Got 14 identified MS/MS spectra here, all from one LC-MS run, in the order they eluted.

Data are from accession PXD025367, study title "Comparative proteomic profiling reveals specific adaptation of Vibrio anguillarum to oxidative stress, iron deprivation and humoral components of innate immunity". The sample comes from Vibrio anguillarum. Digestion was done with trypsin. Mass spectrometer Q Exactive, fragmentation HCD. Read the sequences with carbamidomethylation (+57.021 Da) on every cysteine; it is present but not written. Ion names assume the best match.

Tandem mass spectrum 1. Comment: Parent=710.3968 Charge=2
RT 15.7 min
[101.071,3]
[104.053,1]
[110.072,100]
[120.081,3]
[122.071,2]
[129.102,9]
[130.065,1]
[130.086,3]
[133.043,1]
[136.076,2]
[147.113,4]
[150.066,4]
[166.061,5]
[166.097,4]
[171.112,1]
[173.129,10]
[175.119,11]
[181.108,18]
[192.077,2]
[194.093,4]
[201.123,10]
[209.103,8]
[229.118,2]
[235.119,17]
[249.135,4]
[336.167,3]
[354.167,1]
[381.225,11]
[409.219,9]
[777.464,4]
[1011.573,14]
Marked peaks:
175.119,y1+
777.464,y7+
1011.573,y9+
201.123,b2+
409.219,b4+
173.129,a2+
381.225,a4+
171.112,internal VA
181.108,internal AH-CO
209.103,internal AH
235.119,internal HP
110.072,imm H
120.081,imm F
Peptide: TVAHPHFAGTLIR
Confidence: fairly confident

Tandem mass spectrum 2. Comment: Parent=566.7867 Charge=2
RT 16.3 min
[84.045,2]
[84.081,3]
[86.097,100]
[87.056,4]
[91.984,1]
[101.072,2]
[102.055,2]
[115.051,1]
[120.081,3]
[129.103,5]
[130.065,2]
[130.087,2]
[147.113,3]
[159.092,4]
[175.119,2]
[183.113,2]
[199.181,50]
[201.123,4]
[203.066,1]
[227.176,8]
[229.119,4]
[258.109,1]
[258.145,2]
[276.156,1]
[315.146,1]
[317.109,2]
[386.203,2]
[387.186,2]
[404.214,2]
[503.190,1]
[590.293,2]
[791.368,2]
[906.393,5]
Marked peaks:
147.113,y1+
276.156,y2+
404.214,y3+
590.293,y4+
791.368,y6+
906.393,y7+
227.176,b2+
129.103,y1-H2O+
130.087,y1-NH3+
258.145,y2-H2O+
386.203,y3-H2O+
387.186,y3-NH3+
199.181,a2+
201.123,internal ID-CO
203.066,internal DS
229.119,internal ID
258.109,internal QE
315.146,internal WQ
317.109,internal DSN
503.190,internal DSNW
84.045,imm E-H2O
84.081,imm K-NH3
86.097,imm L/I
87.056,imm N
101.072,imm Q
102.055,imm E
159.092,imm W
Peptide: LIDSNWQEK
Confidence: confident

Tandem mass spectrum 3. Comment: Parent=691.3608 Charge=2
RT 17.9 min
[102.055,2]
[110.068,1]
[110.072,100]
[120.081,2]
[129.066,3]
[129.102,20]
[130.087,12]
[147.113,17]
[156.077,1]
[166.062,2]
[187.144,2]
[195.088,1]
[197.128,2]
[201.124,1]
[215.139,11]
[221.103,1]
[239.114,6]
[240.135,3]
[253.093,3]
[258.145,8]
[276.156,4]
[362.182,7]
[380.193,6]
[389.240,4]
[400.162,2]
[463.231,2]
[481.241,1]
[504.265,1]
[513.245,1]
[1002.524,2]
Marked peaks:
147.113,y1+
276.156,y2+
389.240,y3+
504.265,y4+
1002.524,y8+
380.193,b3+
481.241,b4+
129.102,y1-H2O+
130.087,y1-NH3+
258.145,y2-H2O+
362.182,b3-H2O+
463.231,b4-H2O+
102.055,a1+
215.139,a2+
221.103,internal HT-H2O
239.114,internal HT
253.093,internal HD
400.162,internal FHD
513.245,internal IFHD
110.072,imm H
120.081,imm F
Peptide: EIHTIFHDLEK
Confidence: confident

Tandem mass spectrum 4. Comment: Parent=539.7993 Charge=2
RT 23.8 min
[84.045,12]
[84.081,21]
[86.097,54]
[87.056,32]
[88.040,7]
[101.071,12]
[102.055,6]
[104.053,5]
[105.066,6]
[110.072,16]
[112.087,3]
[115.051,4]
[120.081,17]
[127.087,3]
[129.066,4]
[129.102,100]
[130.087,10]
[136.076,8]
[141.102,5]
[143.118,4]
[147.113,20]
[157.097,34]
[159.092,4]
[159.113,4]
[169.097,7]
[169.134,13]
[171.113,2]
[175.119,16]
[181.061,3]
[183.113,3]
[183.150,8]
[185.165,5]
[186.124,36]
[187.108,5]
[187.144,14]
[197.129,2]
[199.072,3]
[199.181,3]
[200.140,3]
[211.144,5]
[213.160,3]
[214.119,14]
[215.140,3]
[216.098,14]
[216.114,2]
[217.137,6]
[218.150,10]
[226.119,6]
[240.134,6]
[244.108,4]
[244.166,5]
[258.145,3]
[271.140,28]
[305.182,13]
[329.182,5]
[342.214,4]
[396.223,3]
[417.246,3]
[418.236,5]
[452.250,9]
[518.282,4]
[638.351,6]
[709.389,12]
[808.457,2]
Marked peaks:
147.113,y1+
218.150,y2+
305.182,y3+
452.250,y4+
638.351,y6+
709.389,y7+
808.457,y8+
157.097,b2+
271.140,b3+
130.087,y1-NH3+
200.140,y2-H2O+
396.223,y8-NH3++
129.102,a2+
240.134,internal VAS-H2O
258.145,internal VAS
84.081,imm K-NH3
87.056,imm N
120.081,imm F
Peptide: GVNVASVFSAK
Confidence: confident

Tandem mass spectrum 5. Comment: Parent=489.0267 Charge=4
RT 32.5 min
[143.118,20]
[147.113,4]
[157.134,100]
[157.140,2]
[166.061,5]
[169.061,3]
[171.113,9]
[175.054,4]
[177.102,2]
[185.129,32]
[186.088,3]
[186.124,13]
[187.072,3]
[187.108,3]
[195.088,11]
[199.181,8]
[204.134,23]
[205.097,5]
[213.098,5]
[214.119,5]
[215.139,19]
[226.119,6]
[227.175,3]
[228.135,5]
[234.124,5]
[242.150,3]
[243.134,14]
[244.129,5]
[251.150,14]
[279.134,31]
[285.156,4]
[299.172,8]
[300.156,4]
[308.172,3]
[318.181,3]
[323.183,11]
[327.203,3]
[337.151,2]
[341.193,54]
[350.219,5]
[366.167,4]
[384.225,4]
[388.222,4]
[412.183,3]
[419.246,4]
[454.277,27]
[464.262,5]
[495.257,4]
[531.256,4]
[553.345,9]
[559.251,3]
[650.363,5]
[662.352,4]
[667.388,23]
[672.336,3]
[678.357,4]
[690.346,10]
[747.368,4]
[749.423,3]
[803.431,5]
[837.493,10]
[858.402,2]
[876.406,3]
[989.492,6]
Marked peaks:
147.113,y1+
204.134,y2+
341.193,y3+
454.277,y4+
553.345,y5+
667.388,y6+
837.493,y8+
419.246,y8++
185.129,b2+
186.124,y2-H2O+
187.108,y2-NH3+
323.183,y3-H2O+
650.363,y6-NH3+
157.134,a2+
143.118,internal GL-CO
169.061,internal EG-H2O
171.113,internal GL
177.102,internal GF-CO
187.072,internal EG
195.088,internal HG
199.181,internal LL-CO
205.097,internal GF
214.119,internal NV
215.139,internal LE-CO
227.175,internal LL
228.135,internal LN
243.134,internal LE
244.129,internal DK
251.150,internal IH
285.156,internal GLN
300.156,internal LEG
308.172,internal IHG
318.181,internal GFL
327.203,internal LNV
350.219,internal VIH
384.225,internal GLNV
464.262,internal NVIH
Peptide: ALLEDKGFLEGLNVIHGK
Confidence: fairly confident

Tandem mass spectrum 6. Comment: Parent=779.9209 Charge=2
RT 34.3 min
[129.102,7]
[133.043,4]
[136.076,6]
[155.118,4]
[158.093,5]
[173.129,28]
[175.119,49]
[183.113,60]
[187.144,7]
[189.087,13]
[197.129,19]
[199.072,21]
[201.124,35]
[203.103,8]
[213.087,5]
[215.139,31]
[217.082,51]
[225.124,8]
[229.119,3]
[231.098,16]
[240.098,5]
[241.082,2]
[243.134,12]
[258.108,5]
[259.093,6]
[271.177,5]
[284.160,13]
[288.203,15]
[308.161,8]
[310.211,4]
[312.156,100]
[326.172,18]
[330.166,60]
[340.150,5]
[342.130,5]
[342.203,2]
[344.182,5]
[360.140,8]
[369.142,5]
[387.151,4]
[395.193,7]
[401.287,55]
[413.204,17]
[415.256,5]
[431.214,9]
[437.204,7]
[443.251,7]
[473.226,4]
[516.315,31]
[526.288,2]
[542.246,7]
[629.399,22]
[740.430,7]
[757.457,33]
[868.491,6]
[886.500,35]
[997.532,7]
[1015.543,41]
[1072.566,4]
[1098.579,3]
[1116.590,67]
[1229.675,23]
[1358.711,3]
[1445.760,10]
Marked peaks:
175.119,y1+
288.203,y2+
401.287,y3+
516.315,y4+
629.399,y5+
757.457,y6+
886.500,y7+
1015.543,y8+
1116.590,y9+
1229.675,y10+
1358.711,y11+
1445.760,y12+
201.124,b2+
330.166,b3+
443.251,b4+
158.093,y1-NH3+
271.177,y2-NH3+
740.430,y6-NH3+
868.491,y7-H2O+
997.532,y8-H2O+
1098.579,y9-H2O+
183.113,b2-H2O+
312.156,b3-H2O+
526.288,b5-H2O+
173.129,a2+
415.256,a4+
187.144,internal LT-CO
189.087,internal SE-CO
197.129,internal LT-H2O
199.072,internal SE-H2O
203.103,internal TE-CO
213.087,internal TE-H2O
215.139,internal LT
217.082,internal SE
225.124,internal EL-H2O
229.119,internal ID
231.098,internal TE
240.098,internal EQ-H2O
241.082,internal EE-H2O
243.134,internal EL
258.108,internal EQ
259.093,internal EE
326.172,internal ELT-H2O
342.130,internal TEE-H2O
342.203,internal IDL
344.182,internal ELT
360.140,internal TEE
369.142,internal EEQ-H2O
387.151,internal EEQ
431.214,internal SELT
473.226,internal ELTE
Peptide: ISELTEEQIDLLR
Confidence: confident

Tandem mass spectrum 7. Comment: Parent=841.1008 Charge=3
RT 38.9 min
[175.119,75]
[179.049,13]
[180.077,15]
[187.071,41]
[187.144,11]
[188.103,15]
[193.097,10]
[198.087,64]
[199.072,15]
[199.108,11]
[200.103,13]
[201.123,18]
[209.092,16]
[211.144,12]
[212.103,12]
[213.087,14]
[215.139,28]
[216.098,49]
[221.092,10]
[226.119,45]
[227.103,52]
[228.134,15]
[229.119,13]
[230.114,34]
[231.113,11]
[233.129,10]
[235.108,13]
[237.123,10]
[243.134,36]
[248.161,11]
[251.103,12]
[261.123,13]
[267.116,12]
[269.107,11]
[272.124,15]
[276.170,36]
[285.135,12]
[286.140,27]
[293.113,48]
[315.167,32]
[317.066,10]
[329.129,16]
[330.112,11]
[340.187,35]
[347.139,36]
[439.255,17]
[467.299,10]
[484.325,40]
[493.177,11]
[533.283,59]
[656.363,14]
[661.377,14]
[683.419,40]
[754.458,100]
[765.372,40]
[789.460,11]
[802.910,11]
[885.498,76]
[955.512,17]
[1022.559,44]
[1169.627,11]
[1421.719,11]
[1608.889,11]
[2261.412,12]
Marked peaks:
175.119,y1+
484.325,y4+
683.419,y6+
754.458,y7+
885.498,y8+
1022.559,y9+
1169.627,y10+
216.098,b2+
347.139,b3+
467.299,y4-NH3+
198.087,b2-H2O+
199.072,b2-NH3+
329.129,b3-H2O+
330.112,b3-NH3+
493.177,b4-NH3+
188.103,a2+
340.187,internal PEI
439.255,internal PEIV
Peptide: QSMYEFKPEIVFHMAAQPLVR
Confidence: fairly confident

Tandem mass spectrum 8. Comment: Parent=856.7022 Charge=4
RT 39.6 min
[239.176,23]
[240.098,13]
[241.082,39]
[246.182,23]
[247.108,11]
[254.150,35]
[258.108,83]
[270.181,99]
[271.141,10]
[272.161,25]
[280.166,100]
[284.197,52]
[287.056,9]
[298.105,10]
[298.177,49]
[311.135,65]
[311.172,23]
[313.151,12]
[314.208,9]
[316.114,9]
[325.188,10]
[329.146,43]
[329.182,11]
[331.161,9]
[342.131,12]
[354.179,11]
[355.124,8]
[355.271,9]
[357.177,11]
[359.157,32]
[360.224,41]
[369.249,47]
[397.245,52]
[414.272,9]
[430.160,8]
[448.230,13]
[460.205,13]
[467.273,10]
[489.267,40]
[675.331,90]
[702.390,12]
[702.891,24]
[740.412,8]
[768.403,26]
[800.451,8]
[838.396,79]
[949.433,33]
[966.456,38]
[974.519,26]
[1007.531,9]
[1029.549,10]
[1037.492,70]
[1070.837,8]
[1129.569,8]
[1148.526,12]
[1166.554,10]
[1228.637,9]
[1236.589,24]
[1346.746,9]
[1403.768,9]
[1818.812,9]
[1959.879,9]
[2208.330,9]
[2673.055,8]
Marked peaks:
246.182,y2+
360.224,y3+
489.267,y4+
675.331,y6+
838.396,y7+
966.456,y8+
1037.492,y9+
1236.589,y11+
949.433,y8-NH3+
1148.526,y10-NH3+
254.150,internal IGT-H2O
271.141,internal AQA
272.161,internal IGT
280.166,internal VPT-H2O
284.197,internal IGL
298.105,internal GEE-H2O
298.177,internal VPT
311.135,internal QEA-H2O
313.151,internal TTQ-H2O
316.114,internal GEE
329.146,internal QEA
329.182,internal GTIG
331.161,internal TTQ
359.157,internal TQE
397.245,internal VPTV
430.160,internal GEEN
460.205,internal TTQE
Peptide: LVPTVVFSHPPIGTIGLTTQEAQAQYGEENVK
Confidence: fairly confident

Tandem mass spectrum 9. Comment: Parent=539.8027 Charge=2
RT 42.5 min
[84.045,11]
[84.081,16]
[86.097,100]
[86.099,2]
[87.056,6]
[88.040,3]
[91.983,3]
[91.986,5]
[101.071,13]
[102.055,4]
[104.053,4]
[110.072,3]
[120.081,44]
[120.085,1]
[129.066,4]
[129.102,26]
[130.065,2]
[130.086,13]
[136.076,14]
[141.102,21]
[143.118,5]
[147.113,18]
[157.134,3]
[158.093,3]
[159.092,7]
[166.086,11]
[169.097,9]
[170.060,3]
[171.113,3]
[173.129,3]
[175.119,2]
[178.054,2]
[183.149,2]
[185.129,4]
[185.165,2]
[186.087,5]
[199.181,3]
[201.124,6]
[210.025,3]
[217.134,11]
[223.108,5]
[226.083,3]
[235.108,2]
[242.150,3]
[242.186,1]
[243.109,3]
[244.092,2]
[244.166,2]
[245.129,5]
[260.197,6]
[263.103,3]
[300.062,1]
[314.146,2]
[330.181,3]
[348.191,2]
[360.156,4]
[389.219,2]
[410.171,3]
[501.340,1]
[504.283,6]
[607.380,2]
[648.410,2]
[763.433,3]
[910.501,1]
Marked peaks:
147.113,y1+
260.197,y2+
501.340,y4+
648.410,y5+
763.433,y6+
910.501,y7+
504.283,y8++
169.097,b2+
129.102,y1-H2O+
130.086,y1-NH3+
242.186,y2-H2O+
141.102,a2+
217.134,internal PF-CO
235.108,internal FD-CO
242.150,internal LQ
245.129,internal PF
263.103,internal FD
360.156,internal PFD
389.219,internal FLQ
410.171,internal FDF
84.045,imm Q-NH3
84.081,imm K-NH3
86.097,imm L/I
88.040,imm D
101.071,imm Q
120.081,imm F
Peptide: APFDFLQLK
Confidence: confident

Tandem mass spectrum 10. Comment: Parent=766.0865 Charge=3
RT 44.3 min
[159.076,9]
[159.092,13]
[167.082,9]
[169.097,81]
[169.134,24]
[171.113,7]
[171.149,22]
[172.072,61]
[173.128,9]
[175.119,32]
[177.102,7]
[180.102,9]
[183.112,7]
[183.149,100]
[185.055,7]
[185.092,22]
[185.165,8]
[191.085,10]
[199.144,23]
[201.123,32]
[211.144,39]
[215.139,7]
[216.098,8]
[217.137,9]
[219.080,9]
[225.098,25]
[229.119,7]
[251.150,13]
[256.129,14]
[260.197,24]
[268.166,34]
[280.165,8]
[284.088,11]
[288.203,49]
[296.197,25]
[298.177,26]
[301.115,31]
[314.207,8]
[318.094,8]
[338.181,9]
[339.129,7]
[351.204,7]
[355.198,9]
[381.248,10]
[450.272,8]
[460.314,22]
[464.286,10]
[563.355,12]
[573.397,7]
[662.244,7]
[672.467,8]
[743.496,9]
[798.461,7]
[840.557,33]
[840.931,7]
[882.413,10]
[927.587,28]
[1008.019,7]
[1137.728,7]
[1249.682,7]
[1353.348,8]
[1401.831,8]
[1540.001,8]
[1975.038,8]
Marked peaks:
260.197,y2+
460.314,y4+
573.397,y5+
672.467,y6+
743.496,y7+
840.557,y8+
927.587,y9+
1137.728,y11+
172.072,b2+
301.115,b3+
882.413,b8+
284.088,b3-NH3+
256.129,internal SPA
268.166,internal PAV
280.165,internal PLS-H2O
296.197,internal VLT-H2O
298.177,internal PLS
314.207,internal VLT
338.181,internal ISH
355.198,internal SPAV
381.248,internal PAVL
Peptide: GNEMISHLYNPLSPAVLTVIK
Confidence: confident

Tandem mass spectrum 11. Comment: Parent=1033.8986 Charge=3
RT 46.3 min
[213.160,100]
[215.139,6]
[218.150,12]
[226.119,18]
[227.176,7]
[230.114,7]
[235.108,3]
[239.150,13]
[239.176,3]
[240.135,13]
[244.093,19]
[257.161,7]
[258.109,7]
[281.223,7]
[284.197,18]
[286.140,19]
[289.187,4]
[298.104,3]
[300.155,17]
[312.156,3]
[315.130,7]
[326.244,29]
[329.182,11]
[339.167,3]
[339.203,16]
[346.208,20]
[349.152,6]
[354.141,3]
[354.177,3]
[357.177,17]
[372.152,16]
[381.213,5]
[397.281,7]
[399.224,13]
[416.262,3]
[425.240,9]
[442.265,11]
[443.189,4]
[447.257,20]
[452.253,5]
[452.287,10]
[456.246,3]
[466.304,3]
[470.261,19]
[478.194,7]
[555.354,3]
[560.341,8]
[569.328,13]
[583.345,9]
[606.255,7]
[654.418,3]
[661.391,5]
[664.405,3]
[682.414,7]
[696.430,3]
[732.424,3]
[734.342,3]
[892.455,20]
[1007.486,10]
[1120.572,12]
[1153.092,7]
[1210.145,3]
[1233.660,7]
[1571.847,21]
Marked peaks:
218.150,y2+
289.187,y3+
346.208,y4+
447.257,y5+
560.341,y6+
661.391,y7+
732.424,y8+
892.455,y9+
1007.486,y10+
1120.572,y11+
1233.660,y12+
1571.847,y15+
1153.092,y21++
213.160,b2+
326.244,b3+
397.281,b4+
569.328,b6+
682.414,b7+
329.182,y4-NH3+
664.405,b7-H2O+
654.418,a7+
215.139,internal TL
226.119,internal PQ
227.176,internal LI
230.114,internal TGA
235.108,internal YA
244.093,internal NE
257.161,internal QK
258.109,internal EQ
284.197,internal VLA
286.140,internal DGL
300.155,internal LAD
315.130,internal ANE
339.203,internal PQL
349.152,internal YAN
354.141,internal NEQ-H2O
357.177,internal LADG
372.152,internal NEQ
399.224,internal VLAD
443.189,internal ANEQ
452.287,internal PQLI
478.194,internal YANE
Peptide: LVLADGLIYANEQKPQLIIDCATLTGAAK
Confidence: confident

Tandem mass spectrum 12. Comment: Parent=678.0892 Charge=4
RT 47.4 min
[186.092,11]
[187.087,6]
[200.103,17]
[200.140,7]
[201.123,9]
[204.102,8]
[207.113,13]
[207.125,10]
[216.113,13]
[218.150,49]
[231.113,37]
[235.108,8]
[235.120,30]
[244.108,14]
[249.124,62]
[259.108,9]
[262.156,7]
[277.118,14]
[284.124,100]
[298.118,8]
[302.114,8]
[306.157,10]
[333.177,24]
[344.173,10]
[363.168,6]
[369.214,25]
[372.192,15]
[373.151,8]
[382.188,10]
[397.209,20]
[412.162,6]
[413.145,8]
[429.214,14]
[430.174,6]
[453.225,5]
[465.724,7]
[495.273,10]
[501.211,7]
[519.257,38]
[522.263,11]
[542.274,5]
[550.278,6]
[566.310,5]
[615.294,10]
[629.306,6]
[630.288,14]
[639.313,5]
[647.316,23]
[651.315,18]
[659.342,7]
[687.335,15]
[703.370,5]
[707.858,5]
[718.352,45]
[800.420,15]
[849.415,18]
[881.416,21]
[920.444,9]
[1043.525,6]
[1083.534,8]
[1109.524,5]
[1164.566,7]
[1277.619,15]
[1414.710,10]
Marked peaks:
218.150,y2+
333.177,y3+
519.257,y4+
647.316,y5+
718.352,y6+
881.416,y7+
1109.524,y9+
1277.619,y11+
639.313,y11++
277.118,b2+
200.140,y2-H2O+
201.123,y2-NH3+
629.306,y5-H2O+
630.288,y5-NH3+
687.335,y12-NH3++
259.108,b2-H2O+
372.192,b3-H2O+
429.214,b4-H2O+
615.294,b5-H2O+
920.444,b8-H2O+
1164.566,b10-H2O+
651.315,b11-H2O++
1414.710,b12-H2O+
707.858,b12-H2O++
249.124,a2+
200.103,internal AQ
207.113,internal YA-CO
207.125,internal PH-CO
216.113,internal GW-CO
235.108,internal YA
235.120,internal PH
244.108,internal GW
284.124,internal PAD
302.114,internal WD
306.157,internal PHA
363.168,internal YAQ
373.151,internal WDA
382.188,internal PFH
397.209,internal IPAD
430.174,internal QWD
453.225,internal HAPF
495.273,internal PFHI
501.211,internal AQWD
550.278,internal PHAPF
Peptide: EFLGWPHAPFHIPADIYAQWDAK
Confidence: fairly confident

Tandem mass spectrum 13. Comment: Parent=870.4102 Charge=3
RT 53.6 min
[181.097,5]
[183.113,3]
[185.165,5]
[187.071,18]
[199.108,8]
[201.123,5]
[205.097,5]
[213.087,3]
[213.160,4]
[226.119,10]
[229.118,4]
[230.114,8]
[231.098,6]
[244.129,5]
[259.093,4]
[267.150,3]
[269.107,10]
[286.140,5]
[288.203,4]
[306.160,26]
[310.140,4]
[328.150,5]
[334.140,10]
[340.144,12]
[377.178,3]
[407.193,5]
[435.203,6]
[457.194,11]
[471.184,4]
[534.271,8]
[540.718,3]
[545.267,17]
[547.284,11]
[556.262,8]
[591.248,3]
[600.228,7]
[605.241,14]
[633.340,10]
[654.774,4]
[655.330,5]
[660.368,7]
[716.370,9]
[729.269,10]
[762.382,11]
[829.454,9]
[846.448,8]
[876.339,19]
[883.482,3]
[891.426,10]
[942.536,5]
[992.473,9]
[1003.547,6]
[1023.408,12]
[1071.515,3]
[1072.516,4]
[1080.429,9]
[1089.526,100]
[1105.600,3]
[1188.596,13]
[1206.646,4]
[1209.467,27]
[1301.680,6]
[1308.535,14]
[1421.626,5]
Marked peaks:
306.160,y2+
435.203,y3+
534.271,y4+
633.340,y5+
762.382,y6+
891.426,y7+
992.473,y8+
1089.526,y9+
545.267,y9++
1188.596,y10+
1301.680,y11+
269.107,b2+
340.144,b3+
471.184,b4+
600.228,b5+
729.269,b6+
876.339,b7+
1023.408,b8+
1080.429,b9+
540.718,b9++
1209.467,b10+
605.241,b10++
1308.535,b11+
654.774,b11++
1421.626,b12+
1071.515,y9-H2O+
181.097,internal PT-H2O
185.165,internal VL-CO
187.071,internal GE
199.108,internal PT
201.123,internal EV-CO
205.097,internal FG
213.087,internal TE-H2O
213.160,internal VL
229.118,internal EV
231.098,internal TE
259.093,internal EE
286.140,internal GEV
310.140,internal PTE-H2O
328.150,internal PTE
334.140,internal FGE
457.194,internal PTEE
556.262,internal PTEEV
655.330,internal PTEEVV
1072.516,y9-H2O+ isotope
Peptide: MHAMEEFFGEVLVPTEEVVEMR
Confidence: confident

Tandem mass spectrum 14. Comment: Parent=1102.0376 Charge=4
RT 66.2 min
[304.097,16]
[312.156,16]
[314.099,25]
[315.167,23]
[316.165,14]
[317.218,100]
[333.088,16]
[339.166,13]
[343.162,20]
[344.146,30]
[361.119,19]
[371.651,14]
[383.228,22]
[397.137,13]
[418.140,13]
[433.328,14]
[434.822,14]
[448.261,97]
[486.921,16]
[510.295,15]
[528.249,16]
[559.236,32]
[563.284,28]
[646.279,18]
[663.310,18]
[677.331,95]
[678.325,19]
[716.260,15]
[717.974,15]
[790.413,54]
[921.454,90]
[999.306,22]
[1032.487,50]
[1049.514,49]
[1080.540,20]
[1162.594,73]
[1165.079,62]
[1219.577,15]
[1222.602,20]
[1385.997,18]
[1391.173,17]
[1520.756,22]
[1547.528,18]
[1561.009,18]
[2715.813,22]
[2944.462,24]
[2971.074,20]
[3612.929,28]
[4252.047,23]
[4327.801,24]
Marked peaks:
317.218,y3+
448.261,y4+
563.284,y5+
677.331,y6+
339.166,y6++
790.413,y7+
921.454,y8+
1049.514,y9+
1162.594,y10+
315.167,b3+
663.310,b6+
1032.487,y9-NH3+
646.279,b6-NH3+
304.097,internal DMG
343.162,internal EVN
344.146,internal VED
361.119,internal NDM
418.140,internal NDMG
510.295,internal PAEIV
Peptide: GKEQGYLTYAEVNDHLPAEIVDSEQVEDIIQMINDMGIK
Confidence: fairly confident